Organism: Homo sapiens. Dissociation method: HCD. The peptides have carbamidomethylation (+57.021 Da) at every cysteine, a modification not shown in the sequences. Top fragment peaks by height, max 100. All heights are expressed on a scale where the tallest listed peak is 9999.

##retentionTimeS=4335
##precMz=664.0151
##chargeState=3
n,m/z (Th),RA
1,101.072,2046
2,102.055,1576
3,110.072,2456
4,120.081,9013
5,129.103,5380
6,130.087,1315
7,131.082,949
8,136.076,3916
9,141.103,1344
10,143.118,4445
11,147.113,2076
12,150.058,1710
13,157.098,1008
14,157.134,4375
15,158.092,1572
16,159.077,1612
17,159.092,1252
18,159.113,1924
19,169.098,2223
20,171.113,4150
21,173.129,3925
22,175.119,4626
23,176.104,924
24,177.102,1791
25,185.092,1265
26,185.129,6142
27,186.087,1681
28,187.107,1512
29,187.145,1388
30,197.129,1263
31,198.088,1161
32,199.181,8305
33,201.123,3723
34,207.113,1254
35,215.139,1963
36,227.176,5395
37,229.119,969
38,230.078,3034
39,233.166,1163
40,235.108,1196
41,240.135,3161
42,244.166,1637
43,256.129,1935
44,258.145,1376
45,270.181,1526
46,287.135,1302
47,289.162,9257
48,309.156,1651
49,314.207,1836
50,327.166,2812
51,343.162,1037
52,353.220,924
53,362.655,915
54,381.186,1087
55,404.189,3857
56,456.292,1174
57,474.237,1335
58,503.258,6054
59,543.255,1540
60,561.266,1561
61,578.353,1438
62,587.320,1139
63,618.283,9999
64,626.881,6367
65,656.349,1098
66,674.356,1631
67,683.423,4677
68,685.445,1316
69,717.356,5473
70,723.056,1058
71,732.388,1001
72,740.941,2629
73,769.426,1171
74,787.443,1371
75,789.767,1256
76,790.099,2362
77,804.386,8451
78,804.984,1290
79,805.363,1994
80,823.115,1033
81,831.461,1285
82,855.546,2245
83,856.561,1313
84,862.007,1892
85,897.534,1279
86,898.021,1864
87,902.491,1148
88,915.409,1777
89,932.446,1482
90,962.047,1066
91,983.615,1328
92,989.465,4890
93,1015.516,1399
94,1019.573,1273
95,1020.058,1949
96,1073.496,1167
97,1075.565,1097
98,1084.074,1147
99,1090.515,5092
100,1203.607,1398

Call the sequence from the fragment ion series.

Taking the precursor at m/z 664.0151 with its charge of 3+, we get a neutral mass of 1989.023 Da.

y-ion ladder, read starting at the C-terminus, from H2O plus a proton (19.018):
y1 175.119: +156.101 = R
y 289.162: +114.043 = perhaps N, or G + G
y 404.189: +115.027 = D
y 503.258: +99.069 = V
y 618.283: +115.025 = D
y 717.356: +99.073 = V
y 804.386: +87.030 = S
y 932.446: +128.060 = Q
y 989.465: +57.019 = G
y 1090.515: +101.050 = T
y 1203.607: +113.092 = L/I
Gap between the last y ion and the whole peptide (MH+): 786.42 = an open gap

b ions read from the N-terminal end; the starting point is a proton (1.007):
b2 227.176: +226.169 = perhaps L/I + L/I
b3 314.207: +87.031 = S
b 787.443: +473.236 = an open gap

Combined: <gap 226.169>S<gap 473.236>LTGQSVDVD<gap 114.043>R. These steps give only the mass of each gap. L is written for L/I.

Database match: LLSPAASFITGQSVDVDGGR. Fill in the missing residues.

226.169 Da is LL, whose residues add up to 226.168.
473.236 Da is PAASF, whose residues add up to 473.227.
114.043 Da is GG, whose residues add up to 114.043.
Calculated mass 1989.017 Da; observed 1989.023 Da.

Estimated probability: 99%
Assigned peaks:
ion	m/z
y1	175.119
y3	289.162
y4	404.189
y5	503.258
y6	618.283
y7	717.356
y8	804.386
y9	932.446
y10	989.465
y11	1090.515
y12	1203.607
b2	227.176
b3	314.207
b8	787.443
y1-17	158.092
y11-17	1073.496
b8-18	769.426
a2	199.181
int(DGG)	230.078
int(PAA)	240.135
int(SPA)	256.129
int(TGQ)	287.135
int(SPAA)	327.166
int(PAASF)	474.237
int(PAASFI)	587.320
imm(Q)	101.072
imm(F)	120.081